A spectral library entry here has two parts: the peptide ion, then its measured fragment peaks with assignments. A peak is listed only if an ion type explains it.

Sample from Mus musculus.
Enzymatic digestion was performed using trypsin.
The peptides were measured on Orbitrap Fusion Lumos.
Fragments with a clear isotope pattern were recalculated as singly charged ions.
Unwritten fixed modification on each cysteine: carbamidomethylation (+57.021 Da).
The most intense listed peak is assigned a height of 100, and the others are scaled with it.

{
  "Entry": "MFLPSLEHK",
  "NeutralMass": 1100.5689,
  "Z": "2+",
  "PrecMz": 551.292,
  "peak_list": [[110.071, 25, "immonium H"], [120.081, 20, "immonium F"], [129.102, 23, "y1-H2O"], [147.113, 17, "y1"], [251.121, 100, "a2"], [266.161, 10, "y2-H2O"], [279.116, 56, "b2"], [284.172, 25, "y2"], [355.695, 16, "y6^2"], [427.218, 9, "internal-PSLE"], [564.281, 14, "internal-PSLEH"], [613.329, 10, "y5"], [710.380, 97, "y6"], [823.461, 26, "y7"]]
}
Confidence in the match: 0.99

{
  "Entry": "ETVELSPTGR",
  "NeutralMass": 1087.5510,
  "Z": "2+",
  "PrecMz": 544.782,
  "peak_list": [[175.119, 14, "y1"], [185.092, 11, "internal-SP"], [201.123, 43, "internal-TV"], [213.087, 29, "b2-H2O"], [229.119, 38, "internal-VE"], [231.098, 16, "b2"], [312.156, 25, "b3-H2O"], [430.242, 53, "y4"], [441.199, 11, "b4-H2O"], [517.274, 100, "y5"], [630.359, 87, "y6"], [741.390, 18, "y7-H2O"], [759.400, 89, "y7"], [858.468, 41, "y8"]]
}
Confidence in the match: 0.99